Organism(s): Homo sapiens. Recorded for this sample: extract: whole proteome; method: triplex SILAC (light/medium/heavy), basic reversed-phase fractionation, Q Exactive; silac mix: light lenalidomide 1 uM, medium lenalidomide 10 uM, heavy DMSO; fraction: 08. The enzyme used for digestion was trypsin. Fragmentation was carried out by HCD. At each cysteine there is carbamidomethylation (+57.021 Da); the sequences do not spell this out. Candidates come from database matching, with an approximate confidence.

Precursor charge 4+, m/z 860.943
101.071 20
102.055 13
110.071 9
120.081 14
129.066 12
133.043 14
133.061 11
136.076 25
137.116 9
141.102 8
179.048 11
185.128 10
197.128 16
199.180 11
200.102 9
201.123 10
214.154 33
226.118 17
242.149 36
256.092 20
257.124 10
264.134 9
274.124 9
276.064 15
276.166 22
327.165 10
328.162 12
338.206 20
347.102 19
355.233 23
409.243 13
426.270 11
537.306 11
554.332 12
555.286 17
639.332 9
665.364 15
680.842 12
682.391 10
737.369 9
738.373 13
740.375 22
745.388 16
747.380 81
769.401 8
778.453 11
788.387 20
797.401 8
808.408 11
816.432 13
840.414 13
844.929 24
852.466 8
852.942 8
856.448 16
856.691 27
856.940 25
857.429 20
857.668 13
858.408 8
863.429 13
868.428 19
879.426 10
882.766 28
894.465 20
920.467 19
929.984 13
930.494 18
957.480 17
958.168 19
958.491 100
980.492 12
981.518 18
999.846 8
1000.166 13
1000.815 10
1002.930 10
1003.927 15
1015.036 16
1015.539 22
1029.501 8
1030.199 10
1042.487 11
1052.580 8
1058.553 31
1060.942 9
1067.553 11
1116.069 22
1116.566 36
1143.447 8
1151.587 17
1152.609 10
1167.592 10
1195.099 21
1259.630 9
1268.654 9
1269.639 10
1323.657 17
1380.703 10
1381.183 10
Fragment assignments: a1 = 101.07; E immonium = 102.06; internal GA = 129.07; internal LA = 185.13; internal AQ = 200.10; internal SI = 201.12; a2 = 214.15; b2 = 242.15; internal QQ = 257.12; y2 = 276.17; internal AQQ = 328.16; b3-NH3 = 338.21; b3 = 355.23; b4-NH3 = 409.24; b4 = 426.27; b5-NH3 = 537.31; b5 = 554.33; y17^3+ = 639.33; b6-NH3 = 665.36; b6 = 682.39; b7-NH3 = 778.45; y13^2+ = 788.39; y14^2+ = 844.93; prec-H2O^4+ = 856.45; prec-NH3^4+ = 856.69; prec-NH3^4+ isotope = 856.94; y25^3+ = 882.77; y15^2+ = 894.47; y26^3+ = 920.47; y16^2+ = 929.98; y17^2+ = 958.49; y18^2+ = 1015.04; y18^2+ isotope = 1015.54; y29^3+ = 1029.50; b10 = 1052.58; y19^2+ = 1058.55; y20^2+ = 1116.07; y20^2+ isotope = 1116.57; y21^2+ = 1151.59; y22^2+ = 1195.10; y23^2+ = 1259.63; y25^2+ = 1323.66
Best match: QLLAQQLGAESADSIGAVLNSKDEQREIAETR (99%)
PTMs: none; Chemical formula: C143H242N44O54; Theoretical neutral mass: 3439.7543 Da; Share of listed intensity explained: 51%; Source protein: N(6)-adenosine-methyltransferase non-catalytic subunit METTL14 (METTL14, Q9HCE5); Species: Homo sapiens